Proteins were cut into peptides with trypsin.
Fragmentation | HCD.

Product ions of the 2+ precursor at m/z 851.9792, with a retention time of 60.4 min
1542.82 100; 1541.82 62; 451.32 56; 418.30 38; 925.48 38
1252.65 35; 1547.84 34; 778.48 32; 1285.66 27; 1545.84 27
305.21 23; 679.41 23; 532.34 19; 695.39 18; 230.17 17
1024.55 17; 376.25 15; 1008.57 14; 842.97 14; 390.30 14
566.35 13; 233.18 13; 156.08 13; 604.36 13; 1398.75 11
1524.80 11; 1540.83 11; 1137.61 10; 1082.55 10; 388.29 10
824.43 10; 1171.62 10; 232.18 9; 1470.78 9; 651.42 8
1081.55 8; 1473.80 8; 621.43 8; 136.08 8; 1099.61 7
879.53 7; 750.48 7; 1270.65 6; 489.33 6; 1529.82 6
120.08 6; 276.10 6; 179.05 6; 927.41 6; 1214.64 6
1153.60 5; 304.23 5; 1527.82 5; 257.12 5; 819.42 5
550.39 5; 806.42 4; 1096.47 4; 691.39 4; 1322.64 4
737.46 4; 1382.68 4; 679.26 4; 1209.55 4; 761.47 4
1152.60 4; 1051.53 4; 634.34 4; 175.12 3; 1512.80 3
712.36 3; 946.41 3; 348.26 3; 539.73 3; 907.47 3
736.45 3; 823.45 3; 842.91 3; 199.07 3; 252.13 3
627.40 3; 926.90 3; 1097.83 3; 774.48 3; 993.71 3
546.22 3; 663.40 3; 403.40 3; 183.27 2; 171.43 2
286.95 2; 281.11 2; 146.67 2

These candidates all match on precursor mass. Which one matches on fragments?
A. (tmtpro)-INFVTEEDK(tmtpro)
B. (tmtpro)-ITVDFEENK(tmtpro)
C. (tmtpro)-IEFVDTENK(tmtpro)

Candidate A, (tmtpro)-INFVTEEDK(tmtpro). Match counts for b and y ions: 16 for A, 5 for B and 4 for C.

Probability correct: 0.99
Identified fragments:
  451.32 y1
  566.35 y2
  695.39 y3
  824.43 y4
  925.48 y5
  1024.55 y6
  1171.62 y7
  1285.66 y8
  418.30 b1
  532.34 b2
  679.41 b3
  778.48 b4
  879.53 b5
  1008.57 b6
  1137.61 b7
  1252.65 b8
  806.42 y4-18
  907.47 y5-18
  390.30 a1
  651.42 a3
  750.48 a4
  842.97 prec-18^2+
  120.08 immonium F
  305.21 cleaved tag